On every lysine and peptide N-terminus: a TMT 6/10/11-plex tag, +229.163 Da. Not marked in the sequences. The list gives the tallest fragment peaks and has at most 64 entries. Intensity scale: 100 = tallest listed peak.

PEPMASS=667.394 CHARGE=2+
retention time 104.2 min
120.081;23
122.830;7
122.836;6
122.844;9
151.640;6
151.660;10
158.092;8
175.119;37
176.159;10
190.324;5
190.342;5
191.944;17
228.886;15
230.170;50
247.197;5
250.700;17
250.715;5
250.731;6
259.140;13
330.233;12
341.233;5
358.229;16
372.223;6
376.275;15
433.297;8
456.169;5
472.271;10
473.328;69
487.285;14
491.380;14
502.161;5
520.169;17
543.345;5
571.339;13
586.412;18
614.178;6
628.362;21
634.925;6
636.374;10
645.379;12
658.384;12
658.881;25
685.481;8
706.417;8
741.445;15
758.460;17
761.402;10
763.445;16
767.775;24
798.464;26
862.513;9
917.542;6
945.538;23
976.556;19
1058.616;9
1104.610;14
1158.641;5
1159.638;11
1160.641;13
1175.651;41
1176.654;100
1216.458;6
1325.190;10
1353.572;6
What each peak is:
mz,ion
175.119,y(1)
763.445,y(7)
862.513,y(8)
976.556,y(9)
358.229,b(1)
472.271,b(2)
571.339,b(3)
628.362,b(4)
741.445,b(5)
798.464,b(6)
945.538,b(7)
1058.616,b(8)
158.092,y(1)-NH3
259.140,y(2)-NH3
372.223,y(3)-NH3
330.233,a(1)
543.345,a(3)
917.542,a(7)
658.384,precursor-H2O^2+
658.881,precursor-NH3^2+
120.081,Imm-F
230.170,tag ion
Candidate peptides:
  QNVGIGFLTR: very high, 99%
Elemental formula: C57[13C]4H101N16[15N]O16
Monoisotopic mass: 1332.7717 Da
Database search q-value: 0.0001
Observed mass: 1332.773 Da

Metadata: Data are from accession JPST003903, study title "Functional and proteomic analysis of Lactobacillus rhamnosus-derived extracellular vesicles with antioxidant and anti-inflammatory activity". Organism of origin: Lacticaseibacillus rhamnosus. Sample details: strain: BS-Pro-8 (KCTC 15876BP); material: bacterial vesicles (extracellular vesicles and cell-derived vesicles, pooled); method: TMT 6-plex, nano-LC C18, Orbitrap Exploris 480; tmt channels: extracellular vesicles and cell-derived vesicles. Cleavage enzyme: trypsin. The fragments were produced by HCD.